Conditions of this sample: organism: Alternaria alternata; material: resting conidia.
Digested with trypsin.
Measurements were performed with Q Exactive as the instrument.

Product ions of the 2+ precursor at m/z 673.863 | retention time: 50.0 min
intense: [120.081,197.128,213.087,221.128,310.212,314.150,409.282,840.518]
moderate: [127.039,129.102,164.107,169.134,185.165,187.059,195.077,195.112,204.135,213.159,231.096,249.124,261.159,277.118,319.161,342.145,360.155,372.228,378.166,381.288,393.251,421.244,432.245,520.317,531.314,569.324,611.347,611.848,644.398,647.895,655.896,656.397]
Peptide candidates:
#1 [Acetyl]-STFEPVIVIDGK [firm]
Mods: acetylation on the N-terminus | Chemical formula: C62H99N13O20 | Theoretical neutral mass: 1345.7129 Da | Order not shown by the fragments: S1-T2, P5-V6, G11-K12
Assignments: 120.08 = F immonium; 129.10 = y(1)-H2O; 169.13 = internal PV-CO; 185.17 = internal VI-CO; 197.13 = internal PV; 204.14 = y(2); 213.09 = b(2)-H2O; 213.16 = internal VI; 221.13 = internal TF-CO; 231.10 = b(2); 249.12 = internal TF; 277.12 = internal FE; 310.21 = internal PVI; 319.16 = y(3); 360.16 = b(3)-H2O; 378.17 = b(3); 409.28 = internal PVIV; 432.25 = y(4); 531.31 = y(5); 644.40 = y(6); 840.52 = y(8)